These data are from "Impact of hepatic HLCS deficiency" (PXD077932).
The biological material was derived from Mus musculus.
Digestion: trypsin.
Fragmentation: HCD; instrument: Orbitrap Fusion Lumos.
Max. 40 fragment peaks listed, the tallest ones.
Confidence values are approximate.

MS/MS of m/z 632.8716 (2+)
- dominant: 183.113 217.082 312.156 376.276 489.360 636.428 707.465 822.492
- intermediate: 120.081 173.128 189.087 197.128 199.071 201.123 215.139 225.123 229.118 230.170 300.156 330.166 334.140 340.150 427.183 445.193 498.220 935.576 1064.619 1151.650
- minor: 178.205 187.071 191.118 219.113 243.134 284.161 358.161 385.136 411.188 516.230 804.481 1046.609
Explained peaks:
y1 376.276
y2 489.360
y3 636.428
y4 707.465
y5 822.492
y6 935.576
y7 1064.619
y8 1151.650
b2 201.123
b3 330.166
y5-H2O 804.481
y7-H2O 1046.609
b2-H2O 183.113
b3-H2O 312.156
a2 173.128
int(DA) 187.071
int(SE-CO) 189.087
int(AF-CO) 191.118
int(SE-H2O) 199.071
int(EL-CO) 215.139
int(SE) 217.082
int(AF) 219.113
int(EL-H2O) 225.123
int(LD) 229.118
int(EL) 243.134
int(LDA) 300.156
int(DAF) 334.140
int(ELD-H2O) 340.150
int(ELD) 358.161
int(SELD) 445.193
imm F 120.081
whole tag 230.170
Proposed peptide: ISELDAFLK[TMT6plex] - 99%
Mods: a TMT 6/10/11-plex tag on K9 | Elemental formula: C56[13C]4H98N11[15N]O17 | Theoretical neutral mass: 1263.7277 Da | Bonds covered: 8 of 8 | Protein match: Proteasome activator complex subunit 1 (Psme1, P97371) | Location: 37-45 | Measured neutral mass: 1263.729 Da | Stretches of unproven order: none